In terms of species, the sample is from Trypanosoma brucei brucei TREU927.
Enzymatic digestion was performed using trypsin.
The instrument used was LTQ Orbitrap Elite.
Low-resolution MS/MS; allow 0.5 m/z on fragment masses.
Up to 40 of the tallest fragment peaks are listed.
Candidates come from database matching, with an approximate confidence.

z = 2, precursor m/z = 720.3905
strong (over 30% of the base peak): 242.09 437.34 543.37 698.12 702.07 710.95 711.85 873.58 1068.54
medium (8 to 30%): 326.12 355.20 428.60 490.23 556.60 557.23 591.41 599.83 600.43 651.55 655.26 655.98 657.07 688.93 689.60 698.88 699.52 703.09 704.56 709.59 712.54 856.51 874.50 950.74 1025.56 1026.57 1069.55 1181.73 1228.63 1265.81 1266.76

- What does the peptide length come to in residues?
  The peptide has 11 residues.

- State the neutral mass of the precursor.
  The neutral mass is 1438.766 Da, from (m/z − 1.00728) × 2.

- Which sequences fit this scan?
  LQLPDINRWER [secure]

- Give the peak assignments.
    437.34 y6^2
  710.95 precursor-18^2
  1068.54 y8-17
  543.37 y8^2
  242.09 b2
  873.58 y6
  1265.81 b10
  599.83 y9^2
  874.50 y6 iso1
  1069.55 y8-17 iso1
  490.23 y3
  1266.76 b10 iso1
  1181.73 y9-17
  856.51 y6-17
  355.20 b3
  950.74 b8

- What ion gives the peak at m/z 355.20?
  The peak at m/z 355.20 belongs to b3, i.e. the first 3 residues (LQL), charge 1+.

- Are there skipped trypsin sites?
  1, namely after R8.

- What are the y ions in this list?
  y3, y6, y8 and y9.